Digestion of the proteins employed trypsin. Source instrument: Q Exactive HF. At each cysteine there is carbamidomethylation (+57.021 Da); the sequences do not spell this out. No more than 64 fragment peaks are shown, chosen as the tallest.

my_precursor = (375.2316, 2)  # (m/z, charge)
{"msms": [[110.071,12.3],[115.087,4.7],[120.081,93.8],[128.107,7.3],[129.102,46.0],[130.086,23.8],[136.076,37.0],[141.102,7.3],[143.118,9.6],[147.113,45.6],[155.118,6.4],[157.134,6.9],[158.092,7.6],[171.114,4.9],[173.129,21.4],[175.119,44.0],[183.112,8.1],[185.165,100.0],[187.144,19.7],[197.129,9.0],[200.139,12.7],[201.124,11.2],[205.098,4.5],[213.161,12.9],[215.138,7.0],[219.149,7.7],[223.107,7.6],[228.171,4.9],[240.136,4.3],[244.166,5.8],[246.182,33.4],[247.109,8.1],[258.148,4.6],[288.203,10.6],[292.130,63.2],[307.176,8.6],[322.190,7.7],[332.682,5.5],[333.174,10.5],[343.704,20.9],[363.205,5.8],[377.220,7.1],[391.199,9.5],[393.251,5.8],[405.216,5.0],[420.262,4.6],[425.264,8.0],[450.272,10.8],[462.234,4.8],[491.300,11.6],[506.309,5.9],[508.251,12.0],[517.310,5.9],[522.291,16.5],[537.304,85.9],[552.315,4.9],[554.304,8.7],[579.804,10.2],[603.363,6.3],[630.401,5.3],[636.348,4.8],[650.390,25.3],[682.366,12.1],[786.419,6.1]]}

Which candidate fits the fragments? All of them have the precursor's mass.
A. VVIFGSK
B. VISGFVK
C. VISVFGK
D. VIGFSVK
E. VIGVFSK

VISGFVK, option B. Series b and y, matched ions: 2 for A, 7 for B, 5 for C, 5 for D and 4 for E.

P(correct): 99%
Annotated peaks: 120.081 is F immonium; 129.102 is y1-H2O; 130.086 is y1-NH3; 147.113 is y1; 173.129 is int(IS-CO); 183.112 is int(IS-H2O); 185.165 is a2; 201.124 is int(IS); 205.098 is int(GF); 213.161 is b2; 228.171 is y2-H2O; 240.136 is int(ISG-H2O); 246.182 is y2; 258.148 is int(ISG); 292.130 is int(SGF); 391.199 is int(SGFV); 393.251 is y3; 405.216 is int(ISGF); 450.272 is y4; 537.304 is y5; 650.390 is y6